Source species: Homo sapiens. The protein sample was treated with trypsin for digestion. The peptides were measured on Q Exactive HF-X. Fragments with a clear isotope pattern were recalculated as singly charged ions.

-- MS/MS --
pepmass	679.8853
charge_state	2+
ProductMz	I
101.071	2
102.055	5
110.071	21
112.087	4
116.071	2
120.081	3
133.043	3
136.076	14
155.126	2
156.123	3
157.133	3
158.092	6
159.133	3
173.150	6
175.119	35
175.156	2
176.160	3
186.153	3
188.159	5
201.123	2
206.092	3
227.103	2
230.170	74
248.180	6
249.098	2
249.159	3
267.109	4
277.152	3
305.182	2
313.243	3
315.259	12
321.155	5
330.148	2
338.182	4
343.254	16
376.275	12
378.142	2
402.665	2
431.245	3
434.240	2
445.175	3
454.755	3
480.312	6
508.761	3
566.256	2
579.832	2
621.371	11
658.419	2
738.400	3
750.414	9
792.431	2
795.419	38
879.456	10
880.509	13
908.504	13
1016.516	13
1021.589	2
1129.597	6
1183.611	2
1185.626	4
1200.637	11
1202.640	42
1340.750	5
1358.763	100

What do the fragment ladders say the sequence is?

In neutral form, the 2+ precursor at m/z 679.8853 has a mass of 1357.756 Da.

The y-ion series, read from the C-terminus, with a start of 19.018 (water plus a proton):
y1 175.119: +156.101 = R
y2 338.182: +163.063 = Y
y(n) 621.371: +283.189 = an unresolved gap
y(n) 750.414: +129.043 = E
y(n) 879.456: +129.042 = E
y(n) 1016.516: +137.060 = H
The whole peptide (MH+) lies 342.25 above the last y ion, matching L/I with the terminal +229.16

We read the b series from the N-terminus, starting from a proton (1.007):
b1 343.254: +342.247 = L/I with the terminal +229.16
b2 480.312: +137.058 = H
b4 738.400: +258.088 = maybe E + E
b5 795.419: +57.019 = G
b6 908.504: +113.085 = L/I
b7 1021.589: +113.085 = L/I
From the last b ion to the whole peptide (MH+ - H2O): 319.16 = a gap consistent with R + Y

So the match is (+229.16)-LHEEGIIYR, and its mass works out to 1357.756 Da. The ladders do not distinguish L from I.

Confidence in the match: 0.99
Assigned peaks:
175.119,y(1)
338.182,y(2)
621.371,y(5)
750.414,y(6)
879.456,y(7)
1016.516,y(8)
508.761,y(8)²⁺
343.254,b(1)
480.312,b(2)
738.400,b(4)
795.419,b(5)
908.504,b(6)
454.755,b(6)²⁺
1021.589,b(7)
158.092,y(1)-NH3
321.155,y(2)-NH3
434.240,y(3)-NH3
315.259,a(1)
880.509,a(6)
1358.763,p
102.055,imm E
110.071,imm H
112.087,imm R-NH3
136.076,imm Y
230.170,whole tag